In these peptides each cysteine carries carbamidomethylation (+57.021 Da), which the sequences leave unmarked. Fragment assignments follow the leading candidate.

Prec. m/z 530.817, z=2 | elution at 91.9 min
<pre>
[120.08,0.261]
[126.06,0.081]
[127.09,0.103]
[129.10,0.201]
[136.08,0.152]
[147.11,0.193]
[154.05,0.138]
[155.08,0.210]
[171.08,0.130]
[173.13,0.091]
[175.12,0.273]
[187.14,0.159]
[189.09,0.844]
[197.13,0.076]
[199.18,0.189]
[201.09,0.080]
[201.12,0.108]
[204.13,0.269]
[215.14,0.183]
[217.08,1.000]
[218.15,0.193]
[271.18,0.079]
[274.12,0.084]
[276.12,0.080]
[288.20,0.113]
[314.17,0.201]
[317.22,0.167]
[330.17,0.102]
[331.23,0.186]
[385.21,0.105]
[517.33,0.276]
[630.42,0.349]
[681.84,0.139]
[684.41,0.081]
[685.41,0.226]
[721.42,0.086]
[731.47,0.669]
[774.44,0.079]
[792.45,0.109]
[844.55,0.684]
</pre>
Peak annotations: 147.11 y1+ +K | 204.13 y2+ +G | 317.22 y3+ +I | 517.33 y5+ +SL | 630.42 y6+ +L | 731.47 y7+ +T | 844.55 y8+ +L | 217.08 b2+ +SE | 330.17 b3+ +L | 129.10 y1-H2O+ | 189.09 a2+ | 173.13 internal-LS-CO | 187.14 internal-LT-CO | 197.13 internal-LT-H2O | 201.12 internal-LS | 215.14 internal-LT
Peptide: SELTLSLIGK
Reliability: very high, 99%
Close rivals: none close
Modified residues: none
Calculated mass: 1059.6176 Da
Matched intensity: 61%
Bonds covered: 7 of 9
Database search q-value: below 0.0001
Neutral mass: 1059.619 Da
Residues the ladder does not order: S1-E2, S6-L7

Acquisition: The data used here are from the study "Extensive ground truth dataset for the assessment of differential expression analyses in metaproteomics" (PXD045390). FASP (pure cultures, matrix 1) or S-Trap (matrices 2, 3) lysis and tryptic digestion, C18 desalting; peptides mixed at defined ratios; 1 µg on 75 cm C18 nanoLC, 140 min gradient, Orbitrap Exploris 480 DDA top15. Digestion of the proteins employed trypsin. For these measurements the instrument was Orbitrap Exploris 480 and fragmentation was done by HCD.